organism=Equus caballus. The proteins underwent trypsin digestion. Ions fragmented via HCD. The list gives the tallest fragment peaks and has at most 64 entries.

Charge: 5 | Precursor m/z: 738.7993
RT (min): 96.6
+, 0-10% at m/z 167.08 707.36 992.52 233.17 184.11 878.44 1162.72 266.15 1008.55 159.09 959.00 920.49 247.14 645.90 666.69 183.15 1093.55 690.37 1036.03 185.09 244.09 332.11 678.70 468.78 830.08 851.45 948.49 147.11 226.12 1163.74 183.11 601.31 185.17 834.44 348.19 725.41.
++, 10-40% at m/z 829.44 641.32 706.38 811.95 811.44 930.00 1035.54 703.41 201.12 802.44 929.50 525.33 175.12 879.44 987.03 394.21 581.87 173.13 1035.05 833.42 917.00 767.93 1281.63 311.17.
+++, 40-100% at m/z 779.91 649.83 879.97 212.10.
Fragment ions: y_1 +R = 175.12; y_8 = 833.42; y_11^2 +PRD = 601.31; y_12^2 +P = 649.83; y_13^2 +I = 706.38; y_14^2 +F = 779.91; y_15^2 +V = 829.44; y_16^2 +T = 879.97; y_17^2 +V = 929.50; y_19^2 +PN = 1035.05; y_19^3 = 690.37; b_8^2 = 468.78; b_9^2 +L = 525.33; b_10^2 +I = 581.87; b_11^2 +Q = 645.90; b_12^2 +D = 703.41; b_13^2 +E = 767.93; b_16^2 +SPN = 917.00; y_12-NH3 = 1281.63; y_12-NH3^2 = 641.32; y_17-H2O^2 = 920.49; b_14-H2O^2 = 802.44; b_18-NH3^2 = 1008.55; SP-H2O internal = 167.08; VT-CO internal = 173.13; VT-H2O internal = 183.11; PN-CO internal = 184.11; SP internal = 185.09; VT internal = 201.12; PN internal = 212.10; PQ internal = 226.12; QD internal = 244.09; VF internal = 247.14; PNV internal = 311.17; DES internal = 332.11; TVF internal = 348.19; y_17^2 13C = 930.00
Best match: KVEVRPQVLIQDESPNVTVFIPPRDAFTGPGQR
Estimated probability: 99%
Lower-ranked matches: none
Modified residues: none; Molecular formula: C165H265N47O49; Matched intensity: 76%; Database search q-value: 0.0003; Taxon: Equus caballus; Neutral mass: 3688.960 Da; Order taken from the database: K1-V8, P15-N16, P23-D25, A26-Q32